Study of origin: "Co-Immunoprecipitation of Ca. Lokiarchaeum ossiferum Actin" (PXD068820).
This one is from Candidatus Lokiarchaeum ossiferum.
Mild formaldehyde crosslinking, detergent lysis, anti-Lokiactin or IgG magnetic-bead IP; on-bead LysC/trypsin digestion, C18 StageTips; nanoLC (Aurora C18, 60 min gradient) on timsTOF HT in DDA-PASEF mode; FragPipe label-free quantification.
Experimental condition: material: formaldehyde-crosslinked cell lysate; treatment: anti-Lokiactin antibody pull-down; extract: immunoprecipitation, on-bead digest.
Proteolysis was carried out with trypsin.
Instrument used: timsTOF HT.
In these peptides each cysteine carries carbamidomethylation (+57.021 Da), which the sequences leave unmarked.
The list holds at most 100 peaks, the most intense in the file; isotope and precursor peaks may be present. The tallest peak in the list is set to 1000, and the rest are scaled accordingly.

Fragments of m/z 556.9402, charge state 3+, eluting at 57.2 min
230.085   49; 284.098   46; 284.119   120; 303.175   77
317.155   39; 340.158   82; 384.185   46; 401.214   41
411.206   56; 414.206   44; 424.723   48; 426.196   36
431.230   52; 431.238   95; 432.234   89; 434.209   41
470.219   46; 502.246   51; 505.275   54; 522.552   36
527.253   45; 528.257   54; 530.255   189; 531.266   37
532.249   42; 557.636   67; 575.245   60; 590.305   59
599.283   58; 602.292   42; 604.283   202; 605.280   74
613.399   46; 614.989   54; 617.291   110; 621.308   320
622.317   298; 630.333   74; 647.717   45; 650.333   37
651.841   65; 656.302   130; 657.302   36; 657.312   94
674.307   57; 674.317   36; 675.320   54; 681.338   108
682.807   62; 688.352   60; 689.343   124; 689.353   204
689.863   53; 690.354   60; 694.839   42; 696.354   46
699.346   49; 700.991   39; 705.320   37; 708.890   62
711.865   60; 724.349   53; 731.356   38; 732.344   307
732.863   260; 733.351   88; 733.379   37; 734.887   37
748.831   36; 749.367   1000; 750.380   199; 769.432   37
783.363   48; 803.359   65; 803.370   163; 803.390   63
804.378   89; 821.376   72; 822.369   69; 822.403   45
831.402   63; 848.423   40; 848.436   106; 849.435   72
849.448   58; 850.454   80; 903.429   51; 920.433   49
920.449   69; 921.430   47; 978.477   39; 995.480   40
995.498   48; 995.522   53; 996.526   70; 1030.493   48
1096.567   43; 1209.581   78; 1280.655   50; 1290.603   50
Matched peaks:
303.18 y2 +QR
431.24 y3 +Q
621.31 y4 +W(+3.99)
749.37 y5 +Q
848.44 y6 +V
424.72 y6++
995.50 y7 +F
1209.58 y9 +DV
1280.66 y10 +A
689.35 y11++ +P
732.86 y12++ +S
575.25 b6
674.32 b7 +V
821.38 b8 +F
920.45 b9 +V
414.21 y3-NH3
604.28 y4-NH3
732.34 y5-NH3
831.40 y6-NH3
978.48 y7-NH3
724.35 y12-NH3++
656.30 b7-H2O
803.37 b8-H2O
1030.49 b10-H2O
657.30 b7-H2O isotope
733.35 y5-NH3 isotope
804.38 b8-H2O isotope
849.44 y6 isotope
Possible identities:
#1 GFSPADVFVQW(+3.99)QQR (good, 90%)
Modified residues: oxidation to kynurenine on W11; Cleavages seen: 11 of 13; Neutral mass: 1667.799 Da; Stretches of unproven order: G1-F2, Q13-R14